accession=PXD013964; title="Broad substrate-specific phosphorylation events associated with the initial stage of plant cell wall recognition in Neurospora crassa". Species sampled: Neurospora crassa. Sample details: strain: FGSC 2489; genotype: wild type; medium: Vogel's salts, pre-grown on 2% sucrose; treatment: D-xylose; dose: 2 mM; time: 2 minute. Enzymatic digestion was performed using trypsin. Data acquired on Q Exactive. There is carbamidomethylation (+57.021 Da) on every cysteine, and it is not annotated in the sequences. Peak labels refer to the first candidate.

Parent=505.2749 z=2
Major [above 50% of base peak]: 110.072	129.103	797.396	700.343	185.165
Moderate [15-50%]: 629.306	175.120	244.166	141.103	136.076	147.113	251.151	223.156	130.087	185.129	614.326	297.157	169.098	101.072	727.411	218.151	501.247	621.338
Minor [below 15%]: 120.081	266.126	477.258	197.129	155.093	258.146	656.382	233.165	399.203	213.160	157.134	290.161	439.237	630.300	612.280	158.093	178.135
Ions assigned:
imm Q	101.072
imm Y	136.076
y1-NH3	158.093
y1	175.120
a2	185.165
b2	213.160
int(PAQ)	297.157
y6²⁺	399.203
y3	501.247
y4-NH3	612.280
y4	629.306
y5	700.343
y6	797.396
First choice: LVPAQYYR
Estimated confidence: very high, 99%
Mods: none | Calculated monoisotopic mass: 1008.5393 Da | Intensity explained: 39% | Bond coverage: 5 of 7 | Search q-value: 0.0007 | Residues whose order the peaks leave open: L1-V2